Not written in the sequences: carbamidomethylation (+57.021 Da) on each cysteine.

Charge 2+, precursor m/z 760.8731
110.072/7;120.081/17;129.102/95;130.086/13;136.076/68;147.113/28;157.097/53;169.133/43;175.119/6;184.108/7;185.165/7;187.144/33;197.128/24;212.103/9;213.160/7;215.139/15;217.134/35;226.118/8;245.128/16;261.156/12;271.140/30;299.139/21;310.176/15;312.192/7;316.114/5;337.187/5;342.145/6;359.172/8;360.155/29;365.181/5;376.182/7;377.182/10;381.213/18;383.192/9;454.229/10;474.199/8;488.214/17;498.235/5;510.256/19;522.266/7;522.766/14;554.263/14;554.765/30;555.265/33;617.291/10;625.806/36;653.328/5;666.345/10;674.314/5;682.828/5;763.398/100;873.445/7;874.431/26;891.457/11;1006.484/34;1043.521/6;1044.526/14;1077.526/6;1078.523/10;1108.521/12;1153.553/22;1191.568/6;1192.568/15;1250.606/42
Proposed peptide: GVNPFDQPGVEAYK
Confidence: 99%
Modifications: none; Precursor error: +0.6 ppm; Bonds covered: 11 of 13; Specificity: one end was not made by the enzyme; Order taken from the database: G1-V2, G9-V10
Fragment ions: 120.081 F immonium, 129.102 a2, 130.086 y1-NH3, 136.076 Y immonium, 147.113 y1, 157.097 b2, 184.108 int(NP-CO), 212.103 int(NP), 217.134 int(PF-CO), 226.118 int(QP), 245.128 int(PF), 271.140 b3, 310.176 y2, 359.172 int(NPF), 360.155 int(PFD), 381.213 y3, 383.192 int(PGVE), 454.229 int(PGVEA), 474.199 int(NPFD), 488.214 int(PFDQ), 498.235 b5-NH3, 510.256 y4, 617.291 y11-NH3²⁺, 625.806 y11²⁺, 666.345 y6, 674.314 y12-NH3²⁺, 682.828 y12²⁺, 763.398 y7, 873.445 y8-H2O, 874.431 y8-NH3, 891.457 y8, 1006.484 y9, 1153.553 y10, 1250.606 y11

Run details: Recorded for this sample: organism: SEM1b microbial consortium (Ruminiclostridium thermocellum, Coprothermobacter proteolyticus, Methanothermobacter thermautotrophicus and others); material: cells from culture; medium: spruce cellulose medium; time: 38 h. Proteolysis: trypsin. Measured on Q Exactive (HCD).